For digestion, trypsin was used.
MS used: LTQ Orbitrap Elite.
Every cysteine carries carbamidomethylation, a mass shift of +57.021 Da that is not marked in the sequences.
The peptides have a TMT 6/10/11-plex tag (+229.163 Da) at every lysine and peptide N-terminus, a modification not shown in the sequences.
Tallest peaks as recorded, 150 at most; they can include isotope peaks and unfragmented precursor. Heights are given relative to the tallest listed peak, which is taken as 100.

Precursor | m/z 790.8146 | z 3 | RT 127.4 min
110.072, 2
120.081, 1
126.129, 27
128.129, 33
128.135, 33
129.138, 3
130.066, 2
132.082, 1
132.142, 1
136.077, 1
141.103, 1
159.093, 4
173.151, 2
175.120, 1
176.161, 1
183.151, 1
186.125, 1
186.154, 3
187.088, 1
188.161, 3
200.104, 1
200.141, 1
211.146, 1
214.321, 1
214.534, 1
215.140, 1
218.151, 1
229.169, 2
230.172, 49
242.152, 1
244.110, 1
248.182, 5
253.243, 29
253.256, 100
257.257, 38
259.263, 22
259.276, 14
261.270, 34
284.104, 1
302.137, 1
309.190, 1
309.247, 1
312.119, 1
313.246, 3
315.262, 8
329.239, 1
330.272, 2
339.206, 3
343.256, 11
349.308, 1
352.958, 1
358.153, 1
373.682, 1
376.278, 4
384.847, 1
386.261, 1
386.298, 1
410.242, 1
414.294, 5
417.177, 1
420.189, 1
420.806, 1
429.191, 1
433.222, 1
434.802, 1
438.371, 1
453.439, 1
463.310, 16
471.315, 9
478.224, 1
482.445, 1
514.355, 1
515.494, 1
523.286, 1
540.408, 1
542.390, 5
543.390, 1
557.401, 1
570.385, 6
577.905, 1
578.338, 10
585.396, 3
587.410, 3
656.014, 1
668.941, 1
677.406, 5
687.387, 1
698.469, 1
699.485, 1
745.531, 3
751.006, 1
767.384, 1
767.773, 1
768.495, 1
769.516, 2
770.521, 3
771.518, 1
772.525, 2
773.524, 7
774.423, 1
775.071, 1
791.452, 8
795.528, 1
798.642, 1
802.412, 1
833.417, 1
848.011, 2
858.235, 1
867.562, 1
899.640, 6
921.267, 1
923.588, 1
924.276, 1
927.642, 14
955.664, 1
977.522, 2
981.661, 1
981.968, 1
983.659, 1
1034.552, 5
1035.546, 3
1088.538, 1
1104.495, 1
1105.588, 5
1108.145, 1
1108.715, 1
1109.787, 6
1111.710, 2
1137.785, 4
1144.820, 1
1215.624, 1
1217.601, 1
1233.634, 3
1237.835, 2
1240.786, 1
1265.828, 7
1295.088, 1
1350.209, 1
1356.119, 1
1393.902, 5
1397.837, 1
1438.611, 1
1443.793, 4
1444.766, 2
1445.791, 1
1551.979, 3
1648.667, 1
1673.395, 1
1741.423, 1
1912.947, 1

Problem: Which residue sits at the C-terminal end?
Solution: Lysine, written K.

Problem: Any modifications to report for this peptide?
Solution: No, none.

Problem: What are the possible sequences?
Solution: LAGVKPLQAGWNVDSK
Probability correct: 0.99

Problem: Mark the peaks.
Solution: 126.13 [tag reporter]; 128.13 [tag reporter]; 128.14 [tag reporter]; 129.14 [tag reporter]; 159.09 [imm(W)]; 230.17 [cleaved tag]; 302.14 [internal VDS]; 315.26 [a1]; 339.21 [y4^2]; 343.26 [b1]; 358.15 [internal GWN]; 376.28 [y1]; 386.30 [a2]; 410.24 [internal PLQA]; 414.29 [b2]; 429.19 [internal AGWN]; 463.31 [y2]; 471.32 [b3]; 514.36 [internal GVK]; 542.39 [a4]; 543.39 [a4 iso1]; 570.39 [b4]; 578.34 [y3]; 585.40 [internal AGVK]; 668.94 [b9^2]; 677.41 [y4]; 774.42 [y5-NH3]; 927.64 [b5]; 977.52 [y6]; 1034.55 [y7]; 1105.59 [y8]; 1109.79 [a7]; 1137.79 [b7]; 1393.90 [b10]; 1443.79 [y11]

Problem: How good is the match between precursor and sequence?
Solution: Referenced to the computed m/z of 790.8086, the error is +7.6 ppm.

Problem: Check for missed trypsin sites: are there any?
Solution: Missed cleavages: none.